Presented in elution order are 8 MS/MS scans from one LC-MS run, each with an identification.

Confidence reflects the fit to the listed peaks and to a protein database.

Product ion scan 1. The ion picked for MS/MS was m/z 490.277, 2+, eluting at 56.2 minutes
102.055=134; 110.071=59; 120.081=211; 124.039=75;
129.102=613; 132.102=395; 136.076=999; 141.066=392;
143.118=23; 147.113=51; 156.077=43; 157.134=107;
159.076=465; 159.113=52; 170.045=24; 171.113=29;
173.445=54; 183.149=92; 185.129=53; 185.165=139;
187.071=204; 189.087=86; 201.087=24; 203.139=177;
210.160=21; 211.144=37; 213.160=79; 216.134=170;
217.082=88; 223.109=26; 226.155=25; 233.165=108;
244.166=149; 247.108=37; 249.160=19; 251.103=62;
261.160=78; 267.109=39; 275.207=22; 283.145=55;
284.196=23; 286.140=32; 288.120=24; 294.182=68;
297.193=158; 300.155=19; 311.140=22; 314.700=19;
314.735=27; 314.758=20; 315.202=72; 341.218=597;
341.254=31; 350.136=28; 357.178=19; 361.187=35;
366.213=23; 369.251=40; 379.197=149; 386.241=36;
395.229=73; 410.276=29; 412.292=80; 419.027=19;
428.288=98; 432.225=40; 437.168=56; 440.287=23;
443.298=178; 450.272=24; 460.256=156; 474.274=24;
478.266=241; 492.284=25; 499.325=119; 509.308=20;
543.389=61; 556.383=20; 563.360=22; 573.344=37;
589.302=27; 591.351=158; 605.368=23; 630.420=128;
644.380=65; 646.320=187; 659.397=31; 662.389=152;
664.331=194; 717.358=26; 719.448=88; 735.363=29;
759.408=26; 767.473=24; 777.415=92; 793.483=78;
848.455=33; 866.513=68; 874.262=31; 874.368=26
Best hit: GEYSKVLAI
Estimated confidence: high, 99%
Calculated mass: 978.5386 Da
Intensity explained: 43%
Protein match: Large ribosomal subunit protein uL14m (MRPL14, Q6P1L8)
Location: 132-140
Taxon: Homo sapiens
Peak labels:
* 102.055 = immonium E
* 132.102 = y1
* 136.076 = immonium Y
* 159.076 = a2
* 185.129 = y2-18
* 187.071 = b2
* 203.139 = y2
* 284.196 = VLA internal
* 297.193 = SKV-18 internal
* 315.202 = SKV internal
* 341.254 = KVL internal
* 350.136 = b3
* 361.187 = YSK-18 internal
* 379.197 = YSK internal
* 412.292 = KVLA internal
* 428.288 = SKVL internal
* 437.168 = b4
* 478.266 = YSKV internal
* 543.389 = y5
* 630.420 = y6
* 646.320 = b6-18
* 664.331 = b6
* 759.408 = b7-18
* 777.415 = b7
* 793.483 = y7
* 848.455 = b8

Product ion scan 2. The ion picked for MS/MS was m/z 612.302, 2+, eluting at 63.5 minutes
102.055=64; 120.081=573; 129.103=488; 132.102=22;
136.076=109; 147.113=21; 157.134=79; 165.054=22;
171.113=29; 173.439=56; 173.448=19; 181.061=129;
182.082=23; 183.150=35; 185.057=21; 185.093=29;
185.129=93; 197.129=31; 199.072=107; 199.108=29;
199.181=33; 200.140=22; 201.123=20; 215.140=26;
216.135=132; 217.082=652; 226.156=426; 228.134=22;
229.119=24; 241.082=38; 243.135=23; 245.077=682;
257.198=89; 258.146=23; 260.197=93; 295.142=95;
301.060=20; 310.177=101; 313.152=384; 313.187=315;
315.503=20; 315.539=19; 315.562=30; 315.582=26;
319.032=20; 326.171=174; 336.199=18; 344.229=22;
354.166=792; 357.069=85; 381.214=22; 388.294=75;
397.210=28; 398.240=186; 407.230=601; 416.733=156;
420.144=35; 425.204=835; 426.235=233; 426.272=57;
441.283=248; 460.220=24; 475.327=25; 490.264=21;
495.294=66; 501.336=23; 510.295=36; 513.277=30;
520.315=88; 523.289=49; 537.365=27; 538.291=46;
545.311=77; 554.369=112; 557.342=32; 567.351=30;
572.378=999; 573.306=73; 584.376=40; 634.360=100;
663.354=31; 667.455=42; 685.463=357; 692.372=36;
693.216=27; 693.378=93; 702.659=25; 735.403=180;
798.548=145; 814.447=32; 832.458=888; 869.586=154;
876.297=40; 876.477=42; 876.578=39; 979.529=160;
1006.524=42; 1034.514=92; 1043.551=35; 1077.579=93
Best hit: DEFPTNLPKY
Estimated confidence: high, 99%
Calculated mass: 1222.5870 Da
Intensity explained: 39%
Protein match: Leucine-rich repeat transmembrane protein FLRT3 (FLRT3, Q9NZU0)
Location: 96-105
Taxon: Homo sapiens
Peak labels:
* 102.055 = immonium E
* 120.081 = immonium F
* 136.076 = immonium Y
* 182.082 = y1
* 217.082 = a2
* 245.077 = b2
* 295.142 = PTN-18 internal
* 310.177 = y2
* 313.152 = PTN internal
* 407.230 = y3
* 416.733 = y7^2
* 426.235 = PTNL internal
* 460.220 = FPTN internal
* 490.264 = y8^2
* 520.315 = y4
* 523.289 = PTNLP internal
* 634.360 = y5
* 735.403 = y6
* 814.447 = y7-18
* 832.458 = y7
* 979.529 = y8

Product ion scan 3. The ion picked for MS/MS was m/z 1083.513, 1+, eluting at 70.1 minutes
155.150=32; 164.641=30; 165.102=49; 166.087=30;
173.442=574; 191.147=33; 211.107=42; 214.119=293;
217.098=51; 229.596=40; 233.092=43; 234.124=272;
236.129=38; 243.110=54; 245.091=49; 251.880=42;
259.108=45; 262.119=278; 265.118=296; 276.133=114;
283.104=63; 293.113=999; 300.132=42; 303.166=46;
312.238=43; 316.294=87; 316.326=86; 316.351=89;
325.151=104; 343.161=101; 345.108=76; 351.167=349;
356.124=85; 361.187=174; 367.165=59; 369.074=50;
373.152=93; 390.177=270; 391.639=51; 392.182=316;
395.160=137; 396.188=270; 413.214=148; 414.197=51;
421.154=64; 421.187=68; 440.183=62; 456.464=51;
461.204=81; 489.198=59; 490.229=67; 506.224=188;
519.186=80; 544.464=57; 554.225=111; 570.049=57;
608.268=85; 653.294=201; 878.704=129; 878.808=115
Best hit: YEVNFQNGI
Estimated confidence: high, 99%
Calculated mass: 1082.5033 Da
Intensity explained: 40%
Protein match: Calnexin (CANX, P27824)
Location: 150-158
Taxon: Homo sapiens
Peak labels:
* 265.118 = a2
* 293.113 = b2
* 300.132 = QNG internal
* 303.166 = y3
* 325.151 = EVN-18 internal
* 343.161 = EVN internal
* 361.187 = VNF internal
* 390.177 = NFQ internal
* 392.182 = b3
* 413.214 = y4-18
* 414.197 = y4-17
* 489.198 = b4-17
* 490.229 = EVNF internal
* 506.224 = b4
* 653.294 = b5

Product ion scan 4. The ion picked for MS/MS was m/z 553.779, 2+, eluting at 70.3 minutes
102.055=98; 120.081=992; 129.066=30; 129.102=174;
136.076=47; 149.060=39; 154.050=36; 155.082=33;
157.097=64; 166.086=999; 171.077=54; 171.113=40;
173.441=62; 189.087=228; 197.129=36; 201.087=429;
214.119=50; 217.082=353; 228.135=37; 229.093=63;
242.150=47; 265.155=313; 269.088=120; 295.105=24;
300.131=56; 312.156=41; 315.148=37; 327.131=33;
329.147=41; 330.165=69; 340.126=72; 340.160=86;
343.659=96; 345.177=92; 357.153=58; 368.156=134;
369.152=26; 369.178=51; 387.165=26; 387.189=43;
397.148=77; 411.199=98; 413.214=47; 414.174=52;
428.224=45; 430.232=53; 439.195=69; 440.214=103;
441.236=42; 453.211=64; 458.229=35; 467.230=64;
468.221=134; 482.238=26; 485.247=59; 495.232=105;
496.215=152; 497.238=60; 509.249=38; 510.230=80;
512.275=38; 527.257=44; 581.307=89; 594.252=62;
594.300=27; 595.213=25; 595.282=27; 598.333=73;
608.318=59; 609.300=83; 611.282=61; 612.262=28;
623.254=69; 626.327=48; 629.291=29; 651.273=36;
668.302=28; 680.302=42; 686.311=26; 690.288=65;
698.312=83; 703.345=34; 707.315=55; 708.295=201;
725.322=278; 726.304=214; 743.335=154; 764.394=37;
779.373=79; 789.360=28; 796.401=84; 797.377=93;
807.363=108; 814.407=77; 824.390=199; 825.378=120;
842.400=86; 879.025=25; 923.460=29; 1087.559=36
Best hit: SELGAGNGGVVF
Estimated confidence: high, 99%
Calculated mass: 1105.5404 Da
Intensity explained: 55%
Protein match: Dual specificity mitogen-activated protein kinase kinase 1 (MAP2K1, Q02750)
Location: 72-83
Taxon: Homo sapiens
Peak labels:
* 102.055 = immonium E
* 120.081 = immonium F
* 129.066 = GA internal
* 129.102 = GV-28 internal
* 157.097 = GV internal
* 166.086 = y1
* 171.113 = LG internal
* 189.087 = a2
* 214.119 = GGV internal
* 217.082 = b2
* 229.093 = GNG internal
* 242.150 = LGA internal
* 265.155 = y2
* 300.131 = GAGN internal
* 312.156 = b3-18
* 330.165 = b3
* 369.178 = b4-18
* 387.189 = b4
* 430.232 = a5
* 440.214 = b5-18
* 458.229 = b5
* 497.238 = b6-18
* 611.282 = b7-18
* 612.262 = b7-17
* 629.291 = b7
* 668.302 = b8-18
* 686.311 = b8
* 703.345 = y8-17
* 725.322 = b9-18
* 726.304 = b9-17
* 743.335 = b9
* 814.407 = a10
* 824.390 = b10-18
* 825.378 = b10-17
* 842.400 = b10
* 923.460 = b11-18

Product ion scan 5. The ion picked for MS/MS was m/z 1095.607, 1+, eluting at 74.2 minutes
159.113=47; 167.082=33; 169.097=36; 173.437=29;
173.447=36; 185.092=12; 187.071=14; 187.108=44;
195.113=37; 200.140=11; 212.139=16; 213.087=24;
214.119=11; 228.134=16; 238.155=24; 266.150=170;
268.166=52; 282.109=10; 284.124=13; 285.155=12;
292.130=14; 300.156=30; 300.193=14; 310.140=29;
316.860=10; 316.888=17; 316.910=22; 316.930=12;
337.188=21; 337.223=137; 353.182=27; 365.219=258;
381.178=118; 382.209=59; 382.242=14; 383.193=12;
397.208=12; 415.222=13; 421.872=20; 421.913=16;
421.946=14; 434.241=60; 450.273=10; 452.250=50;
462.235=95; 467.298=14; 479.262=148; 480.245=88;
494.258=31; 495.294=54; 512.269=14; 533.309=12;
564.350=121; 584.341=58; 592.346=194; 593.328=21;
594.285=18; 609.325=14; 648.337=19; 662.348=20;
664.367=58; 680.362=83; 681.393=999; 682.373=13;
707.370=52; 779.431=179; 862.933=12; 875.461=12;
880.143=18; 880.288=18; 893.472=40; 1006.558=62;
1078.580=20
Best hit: SVIDPPAVNLA
Estimated confidence: high, 99%
Calculated mass: 1094.5972 Da
Intensity explained: 72%
Protein match: Dual E2 ubiquitin-conjugating enzyme/E3 ubiquitin-protein ligase BIRC6 (BIRC6, Q9NR09)
Location: 1731-1741
Taxon: Homo sapiens
Peak labels:
* 159.113 = a2
* 169.097 = PA internal
* 185.092 = DP-28 internal
* 187.108 = b2
* 195.113 = PP internal
* 200.140 = NL-28 internal
* 213.087 = DP internal
* 214.119 = VN internal
* 228.134 = NL internal
* 266.150 = PPA internal
* 268.166 = PAV internal
* 285.155 = AVN internal
* 300.193 = b3
* 310.140 = DPP internal
* 365.219 = PPAV internal
* 381.178 = DPPA internal
* 382.209 = PAVN internal
* 415.222 = b4
* 479.262 = PPAVN internal
* 494.258 = b5-18
* 495.294 = PAVNL internal
* 512.269 = b5
* 584.341 = y6
* 592.346 = PPAVNL internal
* 609.325 = b6
* 662.348 = b7-18
* 664.367 = y7-17
* 680.362 = b7
* 681.393 = y7
* 779.431 = b8
* 875.461 = b9-18
* 893.472 = b9
* 1006.558 = b10
* 1078.580 = parent-17

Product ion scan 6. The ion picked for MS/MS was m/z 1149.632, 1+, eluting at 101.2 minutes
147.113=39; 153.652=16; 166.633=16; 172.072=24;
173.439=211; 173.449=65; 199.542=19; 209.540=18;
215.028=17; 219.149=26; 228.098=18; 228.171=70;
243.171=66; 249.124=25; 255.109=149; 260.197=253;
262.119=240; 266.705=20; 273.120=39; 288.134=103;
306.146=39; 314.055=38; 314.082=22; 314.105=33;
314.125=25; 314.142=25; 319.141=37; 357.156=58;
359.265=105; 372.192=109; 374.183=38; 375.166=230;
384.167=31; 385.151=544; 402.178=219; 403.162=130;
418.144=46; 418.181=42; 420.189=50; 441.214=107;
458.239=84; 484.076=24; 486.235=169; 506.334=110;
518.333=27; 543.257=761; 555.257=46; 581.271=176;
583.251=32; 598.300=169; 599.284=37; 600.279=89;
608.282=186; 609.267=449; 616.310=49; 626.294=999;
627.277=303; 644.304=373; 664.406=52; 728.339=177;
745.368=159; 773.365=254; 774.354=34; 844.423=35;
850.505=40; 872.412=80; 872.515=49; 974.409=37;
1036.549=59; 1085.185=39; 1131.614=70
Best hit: (-17.03)-QIFNGTFVKL
Estimated confidence: high, 99%
Calculated mass: 1148.6230 Da
Intensity explained: 53%
Protein match: Large ribosomal subunit protein uL30 (RPL7, P18124)
Location: 116-125
Taxon: Homo sapiens
Peak labels:
* 172.072 = NG internal
* 228.171 = VK internal
* 249.124 = TF internal
* 255.109 = NGT-18 internal
* 260.197 = y2
* 262.119 = FN internal
* 273.120 = NGT internal
* 288.134 = GTF-18 internal
* 306.146 = GTF internal
* 319.141 = FNG internal
* 359.265 = y3
* 372.192 = b3
* 420.189 = FNGT internal
* 458.239 = a4
* 486.235 = b4
* 506.334 = y4
* 543.257 = b5
* 616.310 = a6
* 626.294 = b6-18
* 627.277 = b6-17
* 644.304 = b6
* 664.406 = y6
* 773.365 = b7-18
* 774.354 = b7-17
* 1131.614 = parent-18

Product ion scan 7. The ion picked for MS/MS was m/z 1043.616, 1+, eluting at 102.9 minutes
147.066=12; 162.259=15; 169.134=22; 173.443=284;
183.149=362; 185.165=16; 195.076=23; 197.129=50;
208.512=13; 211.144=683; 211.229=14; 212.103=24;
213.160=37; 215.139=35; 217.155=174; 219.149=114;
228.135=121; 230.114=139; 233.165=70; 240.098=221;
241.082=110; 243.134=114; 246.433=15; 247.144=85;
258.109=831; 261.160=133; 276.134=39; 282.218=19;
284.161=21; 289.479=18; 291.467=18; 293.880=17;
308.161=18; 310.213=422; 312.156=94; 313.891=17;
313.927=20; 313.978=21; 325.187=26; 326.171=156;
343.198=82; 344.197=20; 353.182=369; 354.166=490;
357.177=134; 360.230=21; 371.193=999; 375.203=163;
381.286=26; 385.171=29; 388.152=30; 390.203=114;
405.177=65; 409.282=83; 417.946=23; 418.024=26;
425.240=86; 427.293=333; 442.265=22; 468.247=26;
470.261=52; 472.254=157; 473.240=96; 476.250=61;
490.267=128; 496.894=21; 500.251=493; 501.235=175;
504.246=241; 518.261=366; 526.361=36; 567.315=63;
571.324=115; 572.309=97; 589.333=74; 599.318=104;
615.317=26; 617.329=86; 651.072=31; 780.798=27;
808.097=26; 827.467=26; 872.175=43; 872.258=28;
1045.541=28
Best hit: QEIFVPLVV
Estimated confidence: high, 99%
Calculated mass: 1042.6063 Da
Intensity explained: 45%
Protein match: Calcium-dependent secretion activator 2 (CADPS2, Q86UW7)
Location: 928-936
Taxon: Homo sapiens
Peak labels:
* 217.155 = y2
* 230.114 = a2
* 258.109 = b2
* 310.213 = VPL internal
* 343.198 = a3
* 344.197 = FVP internal
* 360.230 = IFV internal
* 371.193 = b3
* 390.203 = EIF internal
* 409.282 = y4-18
* 427.293 = y4
* 490.267 = a4
* 500.251 = b4-18
* 501.235 = b4-17
* 518.261 = b4
* 526.361 = y5
* 589.333 = a5
* 599.318 = b5-18
* 617.329 = b5
* 827.467 = b7

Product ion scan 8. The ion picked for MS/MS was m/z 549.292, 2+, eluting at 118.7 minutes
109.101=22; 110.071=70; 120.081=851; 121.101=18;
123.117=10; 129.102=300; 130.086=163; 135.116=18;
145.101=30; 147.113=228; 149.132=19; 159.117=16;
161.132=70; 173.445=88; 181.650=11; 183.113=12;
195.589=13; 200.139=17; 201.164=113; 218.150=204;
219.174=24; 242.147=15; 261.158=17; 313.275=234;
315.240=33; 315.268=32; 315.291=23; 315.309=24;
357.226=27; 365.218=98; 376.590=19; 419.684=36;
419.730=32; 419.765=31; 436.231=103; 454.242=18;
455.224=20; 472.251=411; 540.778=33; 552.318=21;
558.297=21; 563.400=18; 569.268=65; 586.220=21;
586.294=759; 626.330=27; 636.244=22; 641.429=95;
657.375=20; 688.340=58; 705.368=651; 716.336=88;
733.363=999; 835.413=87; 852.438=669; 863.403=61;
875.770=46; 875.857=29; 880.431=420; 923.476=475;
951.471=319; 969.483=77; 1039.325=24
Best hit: RSLDNFFAK
Estimated confidence: high, 99%
Calculated mass: 1096.5665 Da
Intensity explained: 81%
Protein match: Protein CDV3 homolog (CDV3, Q9UKY7)
Location: 7-15
Taxon: Homo sapiens
Peak labels:
* 120.081 = immonium F
* 129.102 = y1-18
* 130.086 = y1-17
* 147.113 = y1
* 200.139 = y2-18
* 218.150 = y2
* 357.226 = b3
* 365.218 = y3
* 454.242 = b4-18
* 455.224 = b4-17
* 472.251 = b4
* 540.778 = parent-17^2
* 558.297 = a5
* 569.268 = b5-17
* 586.294 = b5
* 626.330 = y5
* 705.368 = a6
* 716.336 = b6-17
* 733.363 = b6
* 852.438 = a7
* 863.403 = b7-17
* 880.431 = b7
* 923.476 = a8
* 951.471 = b8

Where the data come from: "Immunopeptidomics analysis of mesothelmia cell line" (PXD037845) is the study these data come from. The analysed material came from Homo sapiens. Enzyme field: none; sample not digested. Spectrometer: Orbitrap Fusion.